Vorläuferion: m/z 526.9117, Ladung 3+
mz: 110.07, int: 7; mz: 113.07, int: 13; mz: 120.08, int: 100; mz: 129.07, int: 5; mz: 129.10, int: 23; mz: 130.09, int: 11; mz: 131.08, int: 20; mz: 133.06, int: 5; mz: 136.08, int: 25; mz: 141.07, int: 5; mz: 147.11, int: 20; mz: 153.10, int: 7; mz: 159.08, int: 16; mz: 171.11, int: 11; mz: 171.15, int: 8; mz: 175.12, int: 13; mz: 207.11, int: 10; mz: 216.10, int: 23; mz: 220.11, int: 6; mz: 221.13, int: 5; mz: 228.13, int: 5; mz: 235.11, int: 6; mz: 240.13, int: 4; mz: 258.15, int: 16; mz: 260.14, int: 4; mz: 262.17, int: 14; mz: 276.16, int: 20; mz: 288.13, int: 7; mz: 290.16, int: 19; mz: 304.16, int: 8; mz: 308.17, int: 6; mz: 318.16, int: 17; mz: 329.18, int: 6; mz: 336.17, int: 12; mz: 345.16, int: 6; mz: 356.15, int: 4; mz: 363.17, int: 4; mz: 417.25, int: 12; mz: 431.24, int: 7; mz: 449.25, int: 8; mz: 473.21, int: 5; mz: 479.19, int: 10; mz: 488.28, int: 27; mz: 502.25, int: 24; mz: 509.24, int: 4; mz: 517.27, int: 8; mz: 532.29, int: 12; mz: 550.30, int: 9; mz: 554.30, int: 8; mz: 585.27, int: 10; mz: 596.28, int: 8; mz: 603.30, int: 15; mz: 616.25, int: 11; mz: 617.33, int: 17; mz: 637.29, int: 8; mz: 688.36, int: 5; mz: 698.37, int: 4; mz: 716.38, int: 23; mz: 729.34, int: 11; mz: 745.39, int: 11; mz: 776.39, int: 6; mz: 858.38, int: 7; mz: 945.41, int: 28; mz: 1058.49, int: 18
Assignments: 147.11 [y1], 479.19 [y3], 616.25 [y4], 729.34 [y5], 858.38 [y6], 945.41 [y7], 473.21 [y7^2], 1058.49 [y8], 637.29 [y10^2], 159.08 [b2], 129.10 [y1-H2O], 130.09 [y1-NH3], 585.27 [y9-NH3^2], 141.07 [b2-H2O], 288.13 [b3-H2O], 131.08 [a2], 329.18 [internal-SQL], 345.16 [internal-FSQ-H2O], 363.17 [internal-FSQ], 110.07 [immonium H], 120.08 [immonium F]
Leading candidate: GTFSQLSELHC(+57.02)D(+57.02)K (0.65); else GTFSQLSELH(+57.02)C(+57.02)DK (0.10)
Positional isomers that this scan does not fully resolve.
Measured neutral mass: 1577.713 Da

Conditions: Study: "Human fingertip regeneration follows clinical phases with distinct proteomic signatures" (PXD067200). Sample source (organism): Homo sapiens. Sample details: material: wound fluid; clinical group: fingertip amputation wound; treatment: silicone finger cap. Digested with trypsin. The spectra were recorded on Q Exactive HF.